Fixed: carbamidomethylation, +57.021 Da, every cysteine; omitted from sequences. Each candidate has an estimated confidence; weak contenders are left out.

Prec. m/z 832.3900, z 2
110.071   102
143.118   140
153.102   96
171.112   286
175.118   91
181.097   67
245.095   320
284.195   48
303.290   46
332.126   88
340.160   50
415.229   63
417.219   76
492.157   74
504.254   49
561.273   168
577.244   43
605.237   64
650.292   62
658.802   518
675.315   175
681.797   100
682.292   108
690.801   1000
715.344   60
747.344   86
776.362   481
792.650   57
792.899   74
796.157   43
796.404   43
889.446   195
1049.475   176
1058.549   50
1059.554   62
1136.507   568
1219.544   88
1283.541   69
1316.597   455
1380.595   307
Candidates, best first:
- AVIPM(ox)SCITNGSGANR (fairly high)
Precursor error: -9.8 ppm | Share of listed intensity explained: 89% | Source protein: Echinoderm microtubule-associated protein-like 4 (EML4, Q9HC35) | Position in protein: 76-91 | Species: Homo sapiens | Precursor neutral mass: 1662.765 Da | Residues the ladder does not order: A1-V2, G13-N15
Peak assignments: 175.118 (y1), 417.219 (y4), 504.254 (y5), 561.273 (y6), 675.315 (y7), 776.362 (y8), 889.446 (y9), 1049.475 (y10), 1136.507 (y11), 1283.541 (y12), 1380.595 (y13), 690.801 (y13^2+), 747.344 (y14^2+), 171.112 (b2), 284.195 (b3), 1219.544 (y12-64), 1316.597 (y13-64), 658.802 (y13-64^2+), 681.797 (y13-18^2+), 682.292 (y13-17^2+), 715.344 (y14-64^2+), 153.102 (b2-18), 143.118 (a2), 245.095 (internal PM(ox)), 332.126 (internal PM(ox)S), 492.157 (internal PM(ox)SC), 605.237 (internal PM(ox)SCI)

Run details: Material from Homo sapiens was analysed. Recorded for this sample: strain: HEK293; material: cells; extract: total proteome; method: SILAC labelling; fraction: 14. Cleavage enzyme: trypsin. Precursor fragmentation: HCD.